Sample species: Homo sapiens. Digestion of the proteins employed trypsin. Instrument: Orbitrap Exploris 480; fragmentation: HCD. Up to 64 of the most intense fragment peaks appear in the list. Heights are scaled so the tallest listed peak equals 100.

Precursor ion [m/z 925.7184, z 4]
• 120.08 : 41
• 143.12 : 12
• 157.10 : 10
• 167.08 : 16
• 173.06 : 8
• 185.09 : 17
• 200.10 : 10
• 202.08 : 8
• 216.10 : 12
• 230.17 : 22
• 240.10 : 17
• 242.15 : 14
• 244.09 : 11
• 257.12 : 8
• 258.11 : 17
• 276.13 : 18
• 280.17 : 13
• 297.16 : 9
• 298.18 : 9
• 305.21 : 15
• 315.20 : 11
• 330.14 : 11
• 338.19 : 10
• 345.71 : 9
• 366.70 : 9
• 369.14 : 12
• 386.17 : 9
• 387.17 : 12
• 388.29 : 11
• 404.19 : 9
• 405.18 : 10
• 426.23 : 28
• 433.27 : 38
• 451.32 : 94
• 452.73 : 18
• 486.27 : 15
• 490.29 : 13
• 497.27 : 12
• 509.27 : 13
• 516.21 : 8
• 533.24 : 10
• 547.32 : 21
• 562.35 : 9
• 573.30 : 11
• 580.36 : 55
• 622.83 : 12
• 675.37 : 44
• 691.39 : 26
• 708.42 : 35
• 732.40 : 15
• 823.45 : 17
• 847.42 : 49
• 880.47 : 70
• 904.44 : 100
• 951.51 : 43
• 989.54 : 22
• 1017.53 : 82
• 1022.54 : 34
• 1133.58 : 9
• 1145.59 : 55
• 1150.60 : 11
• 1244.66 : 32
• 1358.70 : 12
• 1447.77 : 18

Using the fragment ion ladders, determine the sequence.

Precursor m/z 925.7184, charge 4+, neutral mass 3698.844 Da.

The y-ion series, read from the C-terminus, with a start of 19.018 (water plus a proton):
y1 451.32: +432.30 = K(+304.21)
y2 580.36: +129.04 = E
y3 708.42: +128.06 = Q
y4 823.45: +115.03 = D
y5 880.47: +57.02 = G
y6 951.51: +71.04 = A
y7 1022.54: +71.03 = A
y8 1150.60: +128.06 = Q
y? 1447.77: +297.17 = a gap (residues unknown)
Step from the last y ion to MH+: 2252.08 = a gap (residues unknown)

From a start of one proton (1.007), the b ions read from the N-terminal end:
b1 433.27: +432.26 = Q with the terminal +304.21
b2 490.29: +57.02 = G
b3 547.32: +57.03 = G
b4 675.37: +128.05 = Q
b5 732.40: +57.03 = G
b6 847.42: +115.02 = D
b7 904.44: +57.02 = G
b8 1017.53: +113.09 = L/I
b9 1145.59: +128.06 = Q
b10 1244.66: +99.07 = V
b11 1358.70: +114.04 = N

Between the cleavages of b 1358.70 and y 1447.77, by the precursor mass: 894.39 = a gap (residues unknown)

Combined: [+304.2071]-QGGQGDGLQVN<gap 894.39><gap 297.17>QAAGDQEK[+304.2071]. These steps give only the mass of each gap. I and L are not distinguished.

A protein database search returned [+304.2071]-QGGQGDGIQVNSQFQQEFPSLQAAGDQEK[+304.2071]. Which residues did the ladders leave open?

894.39 = SQFQQEF (calculated 894.387)
297.17 = PSL (calculated 297.169)
Total: 3698.842 Da calculated, 3698.844 Da from the precursor.

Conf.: 99%
Matched peaks:
mz,ion
120.08,F immonium
157.10,internal PS-CO
167.08,internal PS-H2O
173.06,internal GD
185.09,internal PS
200.10,internal QA
202.08,internal NS
216.10,internal SQ
240.10,internal QE-H2O
242.15,internal IQ
244.09,internal DQ
257.12,internal QQ
258.11,internal QE
276.13,internal QF
280.17,internal PSL-H2O
298.18,internal PSL
305.21,cleaved tag
330.14,internal NSQ
345.71,y3-H2O(2+)
386.17,internal QQE
387.17,internal QEF-H2O
404.19,internal QFQ
405.18,internal QEF
426.23,internal PSLQ
433.27,b1
451.32,y1
490.29,b2
497.27,internal PSLQA
533.24,internal FQQE
547.32,b3
562.35,y2-H2O
580.36,y2
675.37,b4
691.39,y3-NH3
708.42,y3
732.40,b5
823.45,y4
847.42,b6
880.47,y5
904.44,b7
951.51,y6
989.54,a8
1017.53,b8
1022.54,y7
1133.58,y8-NH3
1145.59,b9
1150.60,y8
1244.66,b10
1358.70,b11
1447.77,y11